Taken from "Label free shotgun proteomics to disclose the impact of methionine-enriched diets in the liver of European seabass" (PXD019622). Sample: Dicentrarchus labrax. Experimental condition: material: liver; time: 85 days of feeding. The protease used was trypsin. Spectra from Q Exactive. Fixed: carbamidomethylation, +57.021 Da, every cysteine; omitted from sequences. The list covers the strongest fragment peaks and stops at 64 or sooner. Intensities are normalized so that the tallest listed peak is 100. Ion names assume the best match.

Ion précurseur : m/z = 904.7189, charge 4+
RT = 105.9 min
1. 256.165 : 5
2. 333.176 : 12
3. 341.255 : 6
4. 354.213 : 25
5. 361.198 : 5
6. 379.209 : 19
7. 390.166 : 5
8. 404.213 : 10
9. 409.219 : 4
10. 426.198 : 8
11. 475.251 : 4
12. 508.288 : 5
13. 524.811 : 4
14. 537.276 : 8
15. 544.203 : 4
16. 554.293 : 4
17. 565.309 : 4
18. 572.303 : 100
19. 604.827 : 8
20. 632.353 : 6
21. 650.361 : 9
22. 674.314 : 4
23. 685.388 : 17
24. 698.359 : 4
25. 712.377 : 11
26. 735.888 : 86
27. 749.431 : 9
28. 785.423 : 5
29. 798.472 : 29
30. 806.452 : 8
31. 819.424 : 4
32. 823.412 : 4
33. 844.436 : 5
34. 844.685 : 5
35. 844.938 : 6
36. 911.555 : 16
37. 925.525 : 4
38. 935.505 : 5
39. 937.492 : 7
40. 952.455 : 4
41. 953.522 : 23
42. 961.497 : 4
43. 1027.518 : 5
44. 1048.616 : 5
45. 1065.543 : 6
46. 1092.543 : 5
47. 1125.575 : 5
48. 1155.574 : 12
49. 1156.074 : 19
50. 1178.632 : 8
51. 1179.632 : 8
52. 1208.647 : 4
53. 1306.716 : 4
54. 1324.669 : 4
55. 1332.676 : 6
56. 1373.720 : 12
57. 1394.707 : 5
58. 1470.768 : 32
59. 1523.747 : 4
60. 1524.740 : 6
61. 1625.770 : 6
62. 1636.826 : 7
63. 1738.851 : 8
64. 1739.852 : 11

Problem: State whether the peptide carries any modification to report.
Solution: Negative.

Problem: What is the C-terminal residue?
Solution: Residue: lysine (K).

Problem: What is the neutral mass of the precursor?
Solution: 3614.846 Da, which is the difference m/z − 1.00728 multiplied by 4.

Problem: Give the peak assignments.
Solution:
333.176: y(3)
404.213: y(4)
475.251: y(5)
572.303: y(6)
685.388: y(7)
798.472: y(8)
911.555: y(9)
1048.616: y(10)
524.811: y(10) 2+
1208.647: y(11)
604.827: y(11) 2+
1394.707: y(13)
1523.747: y(14)
1636.826: y(15)
1155.574: y(21) 2+
1125.575: y(32) 3+
844.436: y(32) 4+
379.209: b(3)
537.276: b(5)
650.361: b(6)
749.431: b(7)
806.452: b(8)
953.522: b(9)
1178.632: b(12)
1306.716: b(13)
361.198: b(3)-H2O
632.353: b(6)-H2O
935.505: b(9)-H2O
925.525: a(9)
354.213: PGAK internal
390.166: PYE internal
409.219: HGTI internal
426.198: PAAGE internal
674.314: PYEGNI internal
844.685: y(32) 4+ M+1
844.938: y(32) 4+ M+2
1156.074: y(21) 2+ M+1
1179.632: b(12) M+1
1524.740: y(14) M+1

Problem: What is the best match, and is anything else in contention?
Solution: LQHGTIVGFPGAKPYEGNILEADCHILIPAAGEK [confident, 99%]